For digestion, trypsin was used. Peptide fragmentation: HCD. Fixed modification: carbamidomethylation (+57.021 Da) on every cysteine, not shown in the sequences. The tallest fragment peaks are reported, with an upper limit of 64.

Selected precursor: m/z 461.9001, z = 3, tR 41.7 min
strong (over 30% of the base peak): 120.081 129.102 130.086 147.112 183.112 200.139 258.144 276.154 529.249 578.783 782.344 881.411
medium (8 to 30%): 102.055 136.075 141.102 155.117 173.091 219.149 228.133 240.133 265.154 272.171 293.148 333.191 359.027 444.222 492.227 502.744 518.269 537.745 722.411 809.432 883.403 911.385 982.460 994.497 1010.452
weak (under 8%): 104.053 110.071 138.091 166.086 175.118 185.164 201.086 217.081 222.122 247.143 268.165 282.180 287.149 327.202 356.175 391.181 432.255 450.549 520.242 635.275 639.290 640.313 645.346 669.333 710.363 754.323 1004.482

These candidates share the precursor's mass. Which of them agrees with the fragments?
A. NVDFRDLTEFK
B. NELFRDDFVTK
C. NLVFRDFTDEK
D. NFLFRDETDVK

Candidate C. Matched fragment ions of the b and y series: 1 for A, 1 for B, 10 for C and 1 for D.

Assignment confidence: secure, 99%
Assignments:
mz,ion
200.14,a2
258.14,y2-H2O
129.10,y1-H2O
529.25,y8++
276.15,y2
147.11,y1
120.08,imm F
130.09,y1-NH3
578.78,y9++
102.06,imm E
228.13,b2
492.23,y4
518.27,int(VFRD)
219.15,int(VF-CO)
391.18,y3
217.08,int(TD)
520.24,y8-H2O++
327.20,b3
754.32,y6
639.29,y5
247.14,int(VF)